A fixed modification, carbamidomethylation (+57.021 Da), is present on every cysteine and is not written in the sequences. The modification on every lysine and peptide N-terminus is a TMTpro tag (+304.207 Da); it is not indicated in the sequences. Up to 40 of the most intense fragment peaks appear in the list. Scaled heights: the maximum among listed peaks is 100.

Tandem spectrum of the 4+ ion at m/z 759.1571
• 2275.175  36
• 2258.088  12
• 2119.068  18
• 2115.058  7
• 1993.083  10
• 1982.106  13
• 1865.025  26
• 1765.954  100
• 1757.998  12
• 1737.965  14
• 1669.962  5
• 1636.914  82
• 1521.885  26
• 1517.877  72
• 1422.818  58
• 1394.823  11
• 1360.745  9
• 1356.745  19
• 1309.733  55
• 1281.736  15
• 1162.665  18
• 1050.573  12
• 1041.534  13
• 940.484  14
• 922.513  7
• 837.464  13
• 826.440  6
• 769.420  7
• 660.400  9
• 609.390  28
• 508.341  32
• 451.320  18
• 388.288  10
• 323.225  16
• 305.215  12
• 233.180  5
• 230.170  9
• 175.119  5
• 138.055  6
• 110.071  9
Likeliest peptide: KHGCAFLVDEVQTGGGCTGK (99%)
Modifications: only the fixed ones
Elemental formula: C112[13C]21H216N30[15N]6O39S2
Calculated mass: 3032.5993 Da
Share of listed intensity explained: 65%
Backbone bonds with an ion: 14 of 19
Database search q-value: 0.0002
Source protein: 4-aminobutyrate aminotransferase, mitochondrial (Abat, P50554)
Organism: Rattus norvegicus
Assigned peaks: 451.320: y1, 508.341: y2, 609.390: y3, 769.420: y4, 826.440: y5, 940.484: y7, 1041.534: y8, 1162.665: b5, 1309.733: b6, 1422.818: b7, 1521.885: b8, 1636.914: b9, 1765.954: b10, 1865.025: b11, 1993.083: b12, 1281.736: a6, 1394.823: a7, 1737.965: a10, 110.071: Imm-H, 305.215: whole tag

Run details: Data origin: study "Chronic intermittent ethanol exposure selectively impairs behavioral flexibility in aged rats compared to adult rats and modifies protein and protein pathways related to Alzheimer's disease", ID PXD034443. The analysed material came from Rattus norvegicus. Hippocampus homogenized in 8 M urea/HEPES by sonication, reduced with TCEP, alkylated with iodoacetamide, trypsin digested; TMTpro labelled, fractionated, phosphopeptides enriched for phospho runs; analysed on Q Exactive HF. Sample details: material: hippocampus; time: young adult (8 weeks old at start); tmt mix: ethanol gavage and water gavage rats; fraction: 10. Proteins were digested with trypsin. Which instrument? Q Exactive HF.